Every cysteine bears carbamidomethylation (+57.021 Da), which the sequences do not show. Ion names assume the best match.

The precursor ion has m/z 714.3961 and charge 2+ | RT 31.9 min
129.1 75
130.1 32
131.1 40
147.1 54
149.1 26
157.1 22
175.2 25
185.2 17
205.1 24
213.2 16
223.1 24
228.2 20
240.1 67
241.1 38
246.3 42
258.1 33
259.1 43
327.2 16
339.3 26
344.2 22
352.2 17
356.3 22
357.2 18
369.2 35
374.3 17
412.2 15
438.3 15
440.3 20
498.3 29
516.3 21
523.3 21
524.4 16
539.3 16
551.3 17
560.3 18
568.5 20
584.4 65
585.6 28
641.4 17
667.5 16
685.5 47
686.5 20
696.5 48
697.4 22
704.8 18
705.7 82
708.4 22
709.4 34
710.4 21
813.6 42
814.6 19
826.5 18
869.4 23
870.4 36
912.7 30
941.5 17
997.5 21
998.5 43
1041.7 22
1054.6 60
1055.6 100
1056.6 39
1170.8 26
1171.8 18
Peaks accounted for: parent-H2O 2+ at 705.7; y1-H2O at 129.1; b2-H2O at 240.1; y5 at 584.4; b9 at 1054.6; y1 at 147.1; y6 at 685.5; y7 at 813.6; y2 at 246.3; b3-H2O at 369.2; b2 at 258.1; y8 at 912.7; b4-H2O at 498.3; y5 isotope at 585.6; y10 at 1170.8; y3-H2O at 356.3; y9 at 1041.7; b4 at 516.3; y2-H2O at 228.2; y6 isotope at 686.5; y7 isotope at 814.6; b7-H2O at 826.5; y10 isotope at 1171.8; b8 at 941.5; y3 at 374.3; y6-H2O at 667.5
Possible peptides:
1. EQEEVKTPLQVK (very high)
PTMs: none; Error: +7.6 ppm; Share of listed intensity explained: 48%; Cleavages seen: 10 of 11; From protein: Probable calcium-transporting ATPase (TBA1, P35315); Residues: 240-251; Organism: Trypanosoma brucei; Neutral mass: 1426.778 Da; Stretches of unproven order: E1-Q2

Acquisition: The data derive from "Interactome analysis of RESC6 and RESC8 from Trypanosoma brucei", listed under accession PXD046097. The specimen is from Trypanosoma brucei. Cleaved with trypsin. Instrument used: Orbitrap Fusion Lumos. Fragmentation used: HCD. Expect fragment mass errors of up to 0.5 m/z.